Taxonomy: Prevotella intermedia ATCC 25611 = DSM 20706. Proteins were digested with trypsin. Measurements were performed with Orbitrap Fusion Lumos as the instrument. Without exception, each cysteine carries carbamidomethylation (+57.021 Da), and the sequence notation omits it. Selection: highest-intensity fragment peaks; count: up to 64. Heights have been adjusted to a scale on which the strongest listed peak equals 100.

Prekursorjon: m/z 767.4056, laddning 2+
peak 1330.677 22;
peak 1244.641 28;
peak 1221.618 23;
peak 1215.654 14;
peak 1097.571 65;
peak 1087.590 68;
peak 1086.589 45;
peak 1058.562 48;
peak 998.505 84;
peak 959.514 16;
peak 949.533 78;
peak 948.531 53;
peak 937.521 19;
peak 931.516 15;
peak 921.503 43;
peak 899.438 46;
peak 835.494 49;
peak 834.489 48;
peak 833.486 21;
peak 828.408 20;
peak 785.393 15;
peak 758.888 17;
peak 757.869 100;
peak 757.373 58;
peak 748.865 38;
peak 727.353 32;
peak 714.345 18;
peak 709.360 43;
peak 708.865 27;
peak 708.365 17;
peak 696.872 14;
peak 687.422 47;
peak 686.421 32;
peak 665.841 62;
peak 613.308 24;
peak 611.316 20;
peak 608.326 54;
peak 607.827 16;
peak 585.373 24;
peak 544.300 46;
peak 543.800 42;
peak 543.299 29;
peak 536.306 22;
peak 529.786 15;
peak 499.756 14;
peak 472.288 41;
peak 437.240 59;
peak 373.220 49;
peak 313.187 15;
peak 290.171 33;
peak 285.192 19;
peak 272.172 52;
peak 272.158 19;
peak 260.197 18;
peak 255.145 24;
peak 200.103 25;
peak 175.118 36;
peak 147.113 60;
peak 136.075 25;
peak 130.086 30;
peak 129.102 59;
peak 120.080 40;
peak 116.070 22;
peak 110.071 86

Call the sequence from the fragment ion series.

Precursor (2+) at m/z 767.4056: neutral mass 1532.797 Da.

y series from the C-terminal end, starting value H2O + H+ (19.018):
y1 147.113: +128.095 = K
y2 290.171: +143.058 = E(+14.02)
y3 437.240: +147.069 = F
y4 536.306: +99.066 = V
y? 921.503: +385.197 = a stretch that the mass alone does not identify
y? 1058.562: +137.059 = H
y? 1221.618: +163.056 = Y
Last y ion to MH+: 312.19 = perhaps R + R

The b series is read from the N-terminus and starts from a proton (1.007):
b? 200.103: +199.096 = tentatively A + Q, order unknown
b? 313.187: +113.084 = L/I
b? 613.308: +300.121 = tentatively H + Y, or N + W, order unknown
b? 727.353: +114.045 = N
b? 899.438: +172.085 = tentatively A + T, order unknown
b? 998.505: +99.067 = V
b? 1097.571: +99.066 = V
b? 1244.641: +147.070 = F
What is left from the last b ion to MH+ less water: 271.15 = a stretch that the mass alone does not identify

Partial sequence: (199.096 Da)LYHN(172.085 Da)VVFE[Methyl]K. L is written for L/I.

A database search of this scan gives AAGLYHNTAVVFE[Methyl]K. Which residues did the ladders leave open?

AAG weighs 199.096, for the gap of 199.096.
TA weighs 172.085, for the gap of 172.085.
The peptide's calculated mass is 1532.799 Da.

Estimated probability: 0.90
Annotation: y1 at 147.113; y2 at 290.171; y3 at 437.240; y4 at 536.306; y8 at 921.503; y9 at 1058.562; y9++ at 529.786; y10 at 1221.618; y10++ at 611.316; b3 at 200.103; b4 at 313.187; b6 at 613.308; b7 at 727.353; b9 at 899.438; b10 at 998.505; b10++ at 499.756; b11 at 1097.571; b12 at 1244.641; y1-H2O at 129.102; y1-NH3 at 130.086; y2-H2O at 272.158; a4 at 285.192; parent-NH3++ at 758.888; imm(H) at 110.071; imm(F) at 120.080; imm(Y) at 136.075